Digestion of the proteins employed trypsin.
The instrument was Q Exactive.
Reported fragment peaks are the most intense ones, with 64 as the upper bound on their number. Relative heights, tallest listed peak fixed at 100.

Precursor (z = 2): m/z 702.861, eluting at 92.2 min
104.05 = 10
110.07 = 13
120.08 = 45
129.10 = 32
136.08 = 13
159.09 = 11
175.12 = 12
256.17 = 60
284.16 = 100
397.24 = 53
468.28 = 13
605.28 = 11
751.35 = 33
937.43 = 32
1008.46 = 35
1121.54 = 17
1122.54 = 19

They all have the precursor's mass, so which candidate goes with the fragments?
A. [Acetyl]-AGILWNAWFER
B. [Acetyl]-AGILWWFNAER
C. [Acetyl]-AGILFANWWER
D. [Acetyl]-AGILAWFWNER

D = [Acetyl]-AGILAWFWNER. Matched b and y ions stand at 5 for A, 5 for B, 5 for C and 7 for D.

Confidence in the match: 99%
Fragment ions: 175.12 = y1+, 751.35 = y5+, 937.43 = y6+, 1008.46 = y7+, 284.16 = b3+, 397.24 = b4+, 468.28 = b5+, 256.17 = a3+, 120.08 = immonium F, 159.09 = immonium W